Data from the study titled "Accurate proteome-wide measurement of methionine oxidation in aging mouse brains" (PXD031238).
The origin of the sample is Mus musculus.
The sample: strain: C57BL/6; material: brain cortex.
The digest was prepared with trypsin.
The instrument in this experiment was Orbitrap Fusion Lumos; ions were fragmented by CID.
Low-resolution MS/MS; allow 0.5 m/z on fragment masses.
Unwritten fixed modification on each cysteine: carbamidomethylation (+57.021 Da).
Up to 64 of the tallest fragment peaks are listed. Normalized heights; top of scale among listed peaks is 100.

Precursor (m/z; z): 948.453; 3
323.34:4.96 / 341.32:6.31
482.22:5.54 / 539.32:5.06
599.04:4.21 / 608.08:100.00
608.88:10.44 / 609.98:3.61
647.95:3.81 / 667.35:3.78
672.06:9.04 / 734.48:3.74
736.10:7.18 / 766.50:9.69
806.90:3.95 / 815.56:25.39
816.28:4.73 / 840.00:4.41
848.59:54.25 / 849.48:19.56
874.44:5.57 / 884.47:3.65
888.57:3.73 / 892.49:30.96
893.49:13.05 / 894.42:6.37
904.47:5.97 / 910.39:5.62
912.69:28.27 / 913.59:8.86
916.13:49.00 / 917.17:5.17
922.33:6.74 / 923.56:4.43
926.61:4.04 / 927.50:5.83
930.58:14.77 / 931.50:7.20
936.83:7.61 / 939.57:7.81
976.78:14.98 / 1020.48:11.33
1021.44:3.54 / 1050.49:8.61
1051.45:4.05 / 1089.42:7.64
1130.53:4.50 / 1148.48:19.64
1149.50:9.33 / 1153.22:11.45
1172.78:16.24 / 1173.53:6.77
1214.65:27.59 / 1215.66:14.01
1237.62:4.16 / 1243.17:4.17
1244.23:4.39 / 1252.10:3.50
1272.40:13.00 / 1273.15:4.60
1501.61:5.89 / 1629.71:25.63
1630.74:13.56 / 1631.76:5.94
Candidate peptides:
1) GSGVAQS[Phospho]PQQQPQQQPPQPQQPTPPK	85%
Monoisotopic mass: 2842.3399 Da; Explained intensity: 73%; Backbone bonds with an ion: 9 of 25; Protein match: Phosphofurin acidic cluster sorting protein 1 (Pacs1, Q8K212); Location: 22-47
What each peak is: y3 at 341.32, y5 at 539.32, y8 at 892.49, y11 at 1214.65, y11^2+ at 608.08, y12^2+ at 672.06, y13^2+ at 736.10, y15^2+ at 848.59, y20^2+ at 1172.78, y22^2+ at 1272.40, b11 at 1148.48, b14 at 1501.61, b15 at 1629.71, b15^2+ at 815.56, b21^2+ at 1153.22, b6-18 at 482.22, b11-98 at 1050.49, b11-18 at 1130.53, b15-98^2+ at 766.50, b18-98^2+ at 927.50, b23-18^2+ at 1243.17, y16^2+ or b17^2+ at 912.69, y17^2+ or b18^2+ at 976.78, y9 or b10 at 1020.48, parent-98^3+ at 916.13, y8 isotope at 893.49, b11-98 isotope at 1051.45, b11 isotope at 1149.50, y11 isotope at 1215.66, b15 isotope at 1630.74